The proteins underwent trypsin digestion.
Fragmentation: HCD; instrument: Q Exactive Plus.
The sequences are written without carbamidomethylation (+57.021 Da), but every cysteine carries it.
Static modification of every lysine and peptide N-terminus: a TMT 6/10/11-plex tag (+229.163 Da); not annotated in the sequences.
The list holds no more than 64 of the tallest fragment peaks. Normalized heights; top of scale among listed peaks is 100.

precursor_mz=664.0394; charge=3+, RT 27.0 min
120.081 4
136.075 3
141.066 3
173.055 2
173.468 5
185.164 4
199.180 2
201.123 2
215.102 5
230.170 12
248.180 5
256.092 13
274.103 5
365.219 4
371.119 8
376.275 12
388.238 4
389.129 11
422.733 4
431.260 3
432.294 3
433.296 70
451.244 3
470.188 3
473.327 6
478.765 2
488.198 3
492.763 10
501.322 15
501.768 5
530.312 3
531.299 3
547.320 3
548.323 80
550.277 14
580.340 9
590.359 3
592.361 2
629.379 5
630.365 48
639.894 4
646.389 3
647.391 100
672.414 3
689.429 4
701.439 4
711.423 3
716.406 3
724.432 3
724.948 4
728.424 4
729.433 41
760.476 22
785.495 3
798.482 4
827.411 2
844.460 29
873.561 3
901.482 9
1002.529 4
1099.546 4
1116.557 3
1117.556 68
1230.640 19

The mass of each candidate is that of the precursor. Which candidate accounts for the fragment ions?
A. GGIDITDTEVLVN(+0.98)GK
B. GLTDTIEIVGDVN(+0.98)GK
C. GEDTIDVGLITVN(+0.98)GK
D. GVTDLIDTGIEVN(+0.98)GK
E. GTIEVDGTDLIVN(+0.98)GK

E: GTIEVDGTDLIVN(+0.98)GK. Ion matches (b and y): 8 for A, 5 for B, 5 for C, 4 for D and 15 for E.

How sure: 99%
Explained peaks: 173.055 = internal DG, 215.102 = internal VD, 230.170 = cleaved tag, 256.092 = internal DGT-H2O, 274.103 = internal DGT, 376.275 = y1, 388.238 = b2, 389.129 = internal DGTD, 433.296 = y2, 473.327 = a3, 501.322 = b3, 530.312 = y3-H2O, 531.299 = y3-NH3, 548.323 = y3, 629.379 = y4-H2O, 630.365 = b4, 647.391 = y4, 701.439 = a5, 711.423 = b5-H2O, 729.433 = b5, 760.476 = y5, 844.460 = b6, 873.561 = y6, 901.482 = b7, 1002.529 = b8, 1099.546 = b9-H2O, 1117.556 = b9, 1230.640 = b10